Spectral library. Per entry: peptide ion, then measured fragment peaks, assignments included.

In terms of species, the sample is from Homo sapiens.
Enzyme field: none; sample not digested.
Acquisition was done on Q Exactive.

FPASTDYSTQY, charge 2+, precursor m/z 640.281
(120.079 161) [imm. F]
(136.076 832) [imm. Y]
(157.097 175)
(165.055 394)
(182.081 656) [y1]
(185.092 175)
(230.114 171) [internal TQ]
(234.123 121)
(235.119 477)
(245.129 115) [b2]
(247.108 205)
(292.129 419) [y2-H2O]
(293.112 576) [y2-NH3]
(298.177 110)
(333.106 96)
(433.260 146)
(449.168 98)
(454.193 129)
(472.204 373) [internal PASTD]
(529.277 648)
(538.193 161)
(601.264 110) [b6-H2O]
(613.311 182)
(619.272 999) [b6]
(635.266 154) [internal PASTDY]
(650.316 155)
(741.352 169)
(750.275 199)
(754.344 285) [a7]
(764.331 98) [b7-H2O]
(782.331 386) [b7]
(851.353 550) [b8-H2O]
(869.369 127) [b8]
(881.413 118)
(934.394 284)
(951.416 226)
(981.375 129)
(982.388 195)
(984.388 138)
(1079.437 267)
Match confidence: almost certain, 99%

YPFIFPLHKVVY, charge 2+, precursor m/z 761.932
(120.078 285) [imm. F]
(129.102 120)
(136.076 389) [imm. Y]
(165.055 133)
(182.081 412) [y1]
(217.134 178)
(231.044 115)
(233.128 245) [a2]
(245.129 354)
(261.123 238) [b2]
(295.166 195)
(298.053 981)
(358.213 303) [internal PFI]
(408.192 429) [b3]
(427.096 120)
(473.115 651)
(477.292 121)
(493.280 199) [y8-NH3++]
(494.416 175)
(505.282 112) [internal PFIF]
(521.274 196) [b4]
(527.129 247)
(575.368 203) [internal PLHKV]
(603.280 109)
(621.859 144) [b10++]
(623.365 132) [y10-NH3++]
(645.367 111) [y5]
(674.438 441) [internal PLHKVV]
(716.363 352)
(722.431 150)
(821.501 371)
(829.444 999)
(855.507 388) [y7]
(942.527 240)
(982.586 164)
(1002.571 398) [y8]
(1081.646 148)
(1115.643 149) [y9]
(1143.643 230) [b9]
(1262.721 341) [y10]
Match confidence: almost certain, 99%

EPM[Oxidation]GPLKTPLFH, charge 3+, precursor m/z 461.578
(120.078 202)
(129.102 333)
(136.076 60)
(155.081 60) [internal GP]
(156.077 553) [y1]
(181.097 100)
(183.149 93) [internal PL-CO]
(191.082 213)
(201.087 333)
(209.092 111) [b2-H2O]
(211.145 138) [internal PL]
(233.165 217) [internal LF-CO]
(261.161 60) [internal LF]
(285.134 98) [y2-H2O]
(292.130 100)
(303.145 326) [y2]
(333.103 80)
(341.018 71)
(348.156 68)
(356.127 243) [b3-H2O]
(359.028 999)
(363.701 82)
(413.149 253) [b4-H2O]
(413.192 95)
(416.231 141) [y3]
(429.088 580)
(445.121 95)
(510.203 93) [b5-H2O]
(513.282 858) [y4]
(531.292 80)
(559.288 180)
(595.289 72)
(596.308 122)
(614.331 246) [y5]
(687.378 66)
(742.424 82) [y6]
(788.428 134)
(854.509 78)
(1009.586 241) [y9]
(1156.619 83) [y10]
Match confidence: almost certain, 99%